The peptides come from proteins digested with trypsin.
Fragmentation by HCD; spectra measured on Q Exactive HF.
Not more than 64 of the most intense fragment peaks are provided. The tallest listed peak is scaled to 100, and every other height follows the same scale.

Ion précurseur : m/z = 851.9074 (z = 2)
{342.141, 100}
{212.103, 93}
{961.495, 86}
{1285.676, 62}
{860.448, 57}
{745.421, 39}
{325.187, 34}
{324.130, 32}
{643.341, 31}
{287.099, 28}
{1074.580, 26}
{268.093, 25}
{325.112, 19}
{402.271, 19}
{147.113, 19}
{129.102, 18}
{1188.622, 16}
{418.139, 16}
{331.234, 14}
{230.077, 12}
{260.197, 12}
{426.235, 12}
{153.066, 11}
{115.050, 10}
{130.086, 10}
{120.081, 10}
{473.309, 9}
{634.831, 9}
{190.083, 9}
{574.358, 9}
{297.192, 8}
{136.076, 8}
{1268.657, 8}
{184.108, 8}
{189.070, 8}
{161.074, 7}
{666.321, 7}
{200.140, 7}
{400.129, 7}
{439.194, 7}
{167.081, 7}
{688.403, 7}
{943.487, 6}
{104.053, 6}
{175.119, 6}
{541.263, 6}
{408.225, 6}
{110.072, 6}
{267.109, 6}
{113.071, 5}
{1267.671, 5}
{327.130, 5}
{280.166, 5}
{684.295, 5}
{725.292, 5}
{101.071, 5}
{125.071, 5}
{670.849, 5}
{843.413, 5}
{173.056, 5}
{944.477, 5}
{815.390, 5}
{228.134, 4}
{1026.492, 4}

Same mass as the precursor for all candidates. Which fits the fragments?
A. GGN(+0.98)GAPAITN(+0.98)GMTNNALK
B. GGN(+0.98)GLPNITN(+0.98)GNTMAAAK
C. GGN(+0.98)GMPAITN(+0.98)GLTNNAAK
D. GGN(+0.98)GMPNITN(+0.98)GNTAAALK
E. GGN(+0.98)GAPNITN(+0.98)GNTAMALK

Answer D: GGN(+0.98)GMPNITN(+0.98)GNTAAALK. Match counts for b and y ions: 6 for A, 4 for B, 8 for C, 18 for D and 6 for E.

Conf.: secure, 98%
Ions assigned: 104.053 = imm M, 115.050 = b2, 129.102 = y1-H2O, 130.086 = y1-NH3, 147.113 = y1, 161.074 = internal-GM-CO, 173.056 = internal-GN(+0.98), 184.108 = internal-PN-CO, 189.070 = internal-GM, 200.140 = internal-NI-CO, 212.103 = internal-PN, 228.134 = internal-NI, 230.077 = b3, 260.197 = y2, 287.099 = b4, 325.187 = internal-PNI, 331.234 = y3, 400.129 = b5-H2O, 402.271 = y4, 418.139 = b5, 426.235 = internal-PNIT, 473.309 = y5, 541.263 = internal-PNITN(+0.98), 574.358 = y6, 634.831 = y13-NH3^2, 643.341 = y13^2, 688.403 = y7, 725.292 = b8-NH3, 745.421 = y8, 843.413 = y9-NH3, 860.448 = y9, 943.487 = y10-H2O, 944.477 = y10-NH3, 961.495 = y10, 1074.580 = y11, 1188.622 = y12, 1267.671 = y13-H2O, 1268.657 = y13-NH3, 1285.676 = y13